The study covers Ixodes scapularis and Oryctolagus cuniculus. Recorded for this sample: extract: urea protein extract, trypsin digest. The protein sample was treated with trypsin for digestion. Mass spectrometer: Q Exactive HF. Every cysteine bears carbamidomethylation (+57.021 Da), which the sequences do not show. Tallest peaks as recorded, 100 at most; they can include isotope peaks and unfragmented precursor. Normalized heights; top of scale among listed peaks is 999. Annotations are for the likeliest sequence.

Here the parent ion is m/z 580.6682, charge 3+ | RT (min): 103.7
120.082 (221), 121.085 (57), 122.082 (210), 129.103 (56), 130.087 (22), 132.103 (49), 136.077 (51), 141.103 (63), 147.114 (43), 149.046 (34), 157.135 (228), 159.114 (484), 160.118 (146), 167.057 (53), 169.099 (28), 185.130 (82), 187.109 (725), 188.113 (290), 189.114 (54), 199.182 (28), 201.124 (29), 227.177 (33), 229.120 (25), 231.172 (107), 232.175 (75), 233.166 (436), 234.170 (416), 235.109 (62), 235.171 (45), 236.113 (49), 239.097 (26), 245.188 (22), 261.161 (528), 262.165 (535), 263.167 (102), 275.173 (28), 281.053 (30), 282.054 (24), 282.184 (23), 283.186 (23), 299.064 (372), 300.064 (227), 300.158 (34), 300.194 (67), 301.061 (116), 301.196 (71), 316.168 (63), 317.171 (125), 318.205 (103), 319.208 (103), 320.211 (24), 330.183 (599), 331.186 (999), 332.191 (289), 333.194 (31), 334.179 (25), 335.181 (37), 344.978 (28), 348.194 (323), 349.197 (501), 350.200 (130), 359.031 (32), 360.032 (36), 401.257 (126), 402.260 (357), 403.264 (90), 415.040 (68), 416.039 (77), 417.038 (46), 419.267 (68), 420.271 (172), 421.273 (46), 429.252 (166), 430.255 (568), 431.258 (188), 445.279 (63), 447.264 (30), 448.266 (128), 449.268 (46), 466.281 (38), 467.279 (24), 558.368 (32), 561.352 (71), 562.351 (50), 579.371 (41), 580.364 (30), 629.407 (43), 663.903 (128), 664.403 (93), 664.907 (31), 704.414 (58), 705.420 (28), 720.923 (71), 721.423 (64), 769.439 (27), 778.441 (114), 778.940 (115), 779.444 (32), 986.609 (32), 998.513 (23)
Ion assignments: 157.14 [a2]; 120.08 [immonium F]; 663.90 [y13 2+]; 778.94 [y15 2+ 13C]; 778.44 [y15 2+]; 664.40 [y13 2+ 13C]; 185.13 [b2]; 720.92 [y14 2+]; 721.42 [y14 2+ 13C]; 445.28 [y5]; 121.09 [immonium F 13C]; 129.10 [y1-H2O]; 147.11 [y1]; 629.41 [y7]; 300.16 [b3]; 986.61 [y10]; 779.44 [y15 2+ 13C2]; 558.37 [y6]; 664.91 [y13 2+ 13C2]; 201.12 [y2-NH3]; 275.17 [y3]; 769.44 [y15-H2O 2+]; 998.51 [b9]; 130.09 [y1-NH3]
Peptide: ALDNPSRPFLAILGGAK - 0.90
PTMs: none
Molecular formula: C79H130N22O22
Share of listed intensity explained: 13%
Source protein: Phosphoglycerate kinase (IscW_ISCW015616, B7P585)
Protein positions: 198-214
Taxon: Ixodes scapularis
Measured neutral mass: 1738.983 Da
Residues the ladder does not order: A1-L2, P5-R7, P8-F9, L13-G14, G15-A16